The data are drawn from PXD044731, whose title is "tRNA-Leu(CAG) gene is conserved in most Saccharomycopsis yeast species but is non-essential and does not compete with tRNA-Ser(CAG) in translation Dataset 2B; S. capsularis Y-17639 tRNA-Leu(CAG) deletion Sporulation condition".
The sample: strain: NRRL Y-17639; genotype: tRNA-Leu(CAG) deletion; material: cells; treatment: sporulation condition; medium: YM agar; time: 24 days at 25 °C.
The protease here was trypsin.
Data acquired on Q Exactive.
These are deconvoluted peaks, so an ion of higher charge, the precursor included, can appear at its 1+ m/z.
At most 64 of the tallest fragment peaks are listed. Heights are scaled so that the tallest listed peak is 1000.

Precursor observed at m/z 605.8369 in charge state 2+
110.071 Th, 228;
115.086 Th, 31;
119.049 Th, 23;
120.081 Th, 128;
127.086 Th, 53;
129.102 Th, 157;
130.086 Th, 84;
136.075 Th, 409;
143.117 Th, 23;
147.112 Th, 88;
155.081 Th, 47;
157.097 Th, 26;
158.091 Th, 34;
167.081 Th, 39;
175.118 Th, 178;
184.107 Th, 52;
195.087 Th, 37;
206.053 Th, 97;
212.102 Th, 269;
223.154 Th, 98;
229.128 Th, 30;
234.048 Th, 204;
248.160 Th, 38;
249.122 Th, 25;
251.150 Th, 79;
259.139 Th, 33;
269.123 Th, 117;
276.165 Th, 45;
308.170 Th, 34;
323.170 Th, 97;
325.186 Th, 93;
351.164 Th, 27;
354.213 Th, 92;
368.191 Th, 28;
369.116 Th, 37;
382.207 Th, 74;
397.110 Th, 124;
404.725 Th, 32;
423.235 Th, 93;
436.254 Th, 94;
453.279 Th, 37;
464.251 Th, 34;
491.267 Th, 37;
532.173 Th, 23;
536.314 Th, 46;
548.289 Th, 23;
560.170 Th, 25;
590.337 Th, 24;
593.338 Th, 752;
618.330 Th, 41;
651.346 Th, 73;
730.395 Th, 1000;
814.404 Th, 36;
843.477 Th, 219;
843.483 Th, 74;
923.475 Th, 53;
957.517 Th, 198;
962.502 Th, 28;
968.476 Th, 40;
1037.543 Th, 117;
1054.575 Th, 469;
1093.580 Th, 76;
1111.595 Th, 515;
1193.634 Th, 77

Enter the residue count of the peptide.
11 residues long.

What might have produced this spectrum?
VGPNLHGIFTR
How sure: 0.99

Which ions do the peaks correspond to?
110.071 imm H; 120.081 imm F; 127.086 internal GP-CO; 129.102 a2; 155.081 internal GP; 157.097 b2; 158.091 y1-NH3; 175.118 y1; 184.107 internal PN-CO; 195.087 internal HG; 212.102 internal PN; 223.154 internal LH-CO; 249.122 internal FT; 251.150 internal LH; 259.139 y2-NH3; 269.123 internal GPN; 276.165 y2; 308.170 internal LHG; 325.186 internal PNL; 351.164 b4-NH3; 368.191 b4; 382.207 internal GPNL; 423.235 y3; 464.251 b5-NH3; 536.314 y4; 590.337 a6; 593.338 y5; 618.330 b6; 730.395 y6; 843.483 y7; 957.517 y8; 1037.543 y9-NH3; 1054.575 y9; 1093.580 y10-H2O; 1111.595 y10

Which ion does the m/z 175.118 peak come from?
m/z 175.118 is assigned as y1, that is, the last residue (R), charge 1+.